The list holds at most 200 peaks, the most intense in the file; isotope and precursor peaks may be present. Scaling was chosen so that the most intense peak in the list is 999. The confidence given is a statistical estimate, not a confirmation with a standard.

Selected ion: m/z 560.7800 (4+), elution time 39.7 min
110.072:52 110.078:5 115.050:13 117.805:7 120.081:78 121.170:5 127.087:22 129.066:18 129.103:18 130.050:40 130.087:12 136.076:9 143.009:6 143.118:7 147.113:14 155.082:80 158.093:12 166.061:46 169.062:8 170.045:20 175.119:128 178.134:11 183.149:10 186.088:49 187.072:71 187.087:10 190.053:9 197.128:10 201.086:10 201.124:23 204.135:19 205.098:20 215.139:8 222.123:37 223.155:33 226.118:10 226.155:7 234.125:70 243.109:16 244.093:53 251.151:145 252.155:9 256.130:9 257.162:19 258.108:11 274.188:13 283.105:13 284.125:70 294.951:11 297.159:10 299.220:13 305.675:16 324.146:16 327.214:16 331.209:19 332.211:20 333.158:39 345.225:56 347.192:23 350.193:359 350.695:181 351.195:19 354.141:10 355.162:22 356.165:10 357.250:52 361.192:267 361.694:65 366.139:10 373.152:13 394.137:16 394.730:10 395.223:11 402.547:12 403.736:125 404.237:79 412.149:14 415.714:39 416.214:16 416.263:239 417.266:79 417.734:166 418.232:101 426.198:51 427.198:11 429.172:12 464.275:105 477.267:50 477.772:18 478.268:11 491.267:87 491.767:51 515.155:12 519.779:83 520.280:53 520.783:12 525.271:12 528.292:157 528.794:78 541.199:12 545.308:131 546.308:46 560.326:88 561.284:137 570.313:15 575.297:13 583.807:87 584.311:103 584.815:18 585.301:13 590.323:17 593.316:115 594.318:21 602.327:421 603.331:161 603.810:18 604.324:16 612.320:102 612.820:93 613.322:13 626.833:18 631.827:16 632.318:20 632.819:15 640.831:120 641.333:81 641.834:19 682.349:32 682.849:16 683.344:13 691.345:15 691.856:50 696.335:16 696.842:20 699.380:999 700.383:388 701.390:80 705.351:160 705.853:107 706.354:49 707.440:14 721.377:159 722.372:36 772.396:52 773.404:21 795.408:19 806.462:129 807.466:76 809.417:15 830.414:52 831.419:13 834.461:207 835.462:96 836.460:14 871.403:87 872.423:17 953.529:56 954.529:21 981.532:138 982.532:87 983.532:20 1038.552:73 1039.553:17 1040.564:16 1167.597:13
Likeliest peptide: RGLHEQIFGQGGEMPGEAAVR isolated at M+1
Confidence: fairly high, 90%
PTMs: none
Calculated mass: 2238.0964 Da
Matched intensity: 80%
Cleavages seen: 18 of 20
Organism: Homo sapiens
Measured neutral mass: 2239.091 Da (M+1 peak)
Residues the ladder does not order: R1-L3
Ions assigned:
y1 175.119
y2 274.188
y3 345.225
y4 416.263
y5 545.308
y6 602.327
y7 699.380
y7++ 350.193
y8 830.414
y8++ 415.714
b3 327.214
b4 464.275
b5 593.316
b5++ 297.159
b6 721.377
b6++ 361.192
b7 834.461
b7++ 417.734
b8 981.532
b8++ 491.267
b9 1038.552
b9++ 519.779
b10++ 583.807
b11++ 612.320
b12++ 640.831
b13++ 705.351
y1-NH3 158.093
y2-NH3 257.162
y6-H2O 584.311
y6-NH3 585.301
y7-NH3 682.349
b11-NH3++ 603.810
b12-H2O++ 631.827
b12-NH3++ 632.318
b13-NH3++ 696.842
a3 299.220
a7 806.462
a8 953.529
int(GG) 115.050
int(PG-CO) 127.087
int(PG) 155.082
int(GE-H2O) 169.062
int(GQ) 186.088
int(GE) 187.072
int(EA) 201.086
int(FG) 205.098
int(LH-CO) 223.155
int(GQG) 243.109
int(GGE) 244.093
int(LH) 251.151
int(EQ) 258.108
int(PGE) 284.125
int(FGQ) 333.158
int(PGEA) 355.162
int(PGEAA) 426.198
int(PGEAAV) 525.271
immonium H 110.072
immonium F 120.081
int(LH) iso1 252.155
y7++ iso1 350.695
y7++ iso2 351.195
int(PGEA) iso1 356.165
b6++ iso1 361.694
y8++ iso1 416.214
y4 iso1 417.266
b7++ iso1 418.232
int(PGEAA) iso1 427.198
b8++ iso1 491.767
b9++ iso1 520.280
b9++ iso2 520.783
y5 iso1 546.308
b5 iso1 594.318
y6 iso1 603.331
b11++ iso1 612.820
b11++ iso2 613.322
b12-NH3++ iso1 632.819
b12++ iso1 641.333
b12++ iso2 641.834
y7 iso1 700.383
y7 iso2 701.390
b13++ iso1 705.853
b13++ iso2 706.354
a7 iso1 807.466
y8 iso1 831.419
b7 iso1 835.462
b7 iso2 836.460
a8 iso1 954.529
b8 iso1 982.532
b8 iso2 983.532
b9 iso1 1039.553
b9 iso2 1040.564

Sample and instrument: Sample origin: Homo sapiens. Frag. method: HCD.